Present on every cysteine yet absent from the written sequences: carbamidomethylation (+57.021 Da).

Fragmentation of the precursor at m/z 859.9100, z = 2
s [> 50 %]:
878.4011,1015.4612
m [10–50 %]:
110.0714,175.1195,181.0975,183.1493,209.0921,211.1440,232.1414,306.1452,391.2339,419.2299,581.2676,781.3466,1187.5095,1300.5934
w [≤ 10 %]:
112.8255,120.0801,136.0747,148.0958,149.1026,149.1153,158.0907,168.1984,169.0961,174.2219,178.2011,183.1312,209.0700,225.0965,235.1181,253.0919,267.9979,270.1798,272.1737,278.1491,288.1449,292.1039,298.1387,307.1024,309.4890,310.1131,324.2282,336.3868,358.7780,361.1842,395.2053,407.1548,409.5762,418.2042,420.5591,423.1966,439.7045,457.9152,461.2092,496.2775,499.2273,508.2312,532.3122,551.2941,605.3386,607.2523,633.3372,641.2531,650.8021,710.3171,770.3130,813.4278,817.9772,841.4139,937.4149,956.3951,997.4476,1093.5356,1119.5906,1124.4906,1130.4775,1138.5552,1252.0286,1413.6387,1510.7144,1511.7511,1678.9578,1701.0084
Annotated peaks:
ion	m/z
y1	175.1195
y2	232.1414
y3	361.1842
y4	418.2042
y5	581.2676
y6	710.3171
y7	781.3466
y8	878.4011
y8^2	439.7045
y9	1015.4612
y9^2	508.2312
y10	1130.4775
y11	1187.5095
y12	1300.5934
y12^2	650.8021
y14	1510.7144
b2	209.0921
b3	306.1452
b4	419.2299
b5	532.3122
b8	841.4139
b11	1138.5552
y1-NH3	158.0907
y9-H2O	997.4476
y9-H2O^2	499.2273
a2	181.0975
a3	278.1491
a4	391.2339
a8	813.4278
PA internal	169.0961
PL-CO internal	183.1493
PL internal	211.1440
DH-CO internal	225.0965
HP internal	235.1181
DH internal	253.0919
PAE internal	298.1387
GDH internal	310.1131
PLL internal	324.2282
YGEG internal	407.1548
LGDH internal	423.1966
PLLGD internal	496.2775
PLLGDH internal	633.3372
immonium H	110.0714
immonium Y	136.0747
Possible peptides:
1) (pyro)-QPPLLGDHPAEYGEGR | near certain, 99%
Mods: cyclisation to pyroglutamate on the N-terminus; Molecular formula: C76H111N21O25; Theoretical neutral mass: 1717.8060 Da; Cleavages seen: 14 of 15; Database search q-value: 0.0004; Protein's organism: Mus musculus; Order taken from the database: Q1-P2

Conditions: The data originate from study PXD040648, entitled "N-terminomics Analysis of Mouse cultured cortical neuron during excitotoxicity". Species of origin: Mus musculus. Experimental condition: strain: C57BL/6; material: primary cortical neurons (embryonic, 7 days in vitro); medium: neurobasal medium with B27; extract: N-terminal peptide enrichment (TAILS); fraction: fraction 1. Protease for the digest: trypsin. Precursors were fragmented using HCD; instrument: LTQ Orbitrap.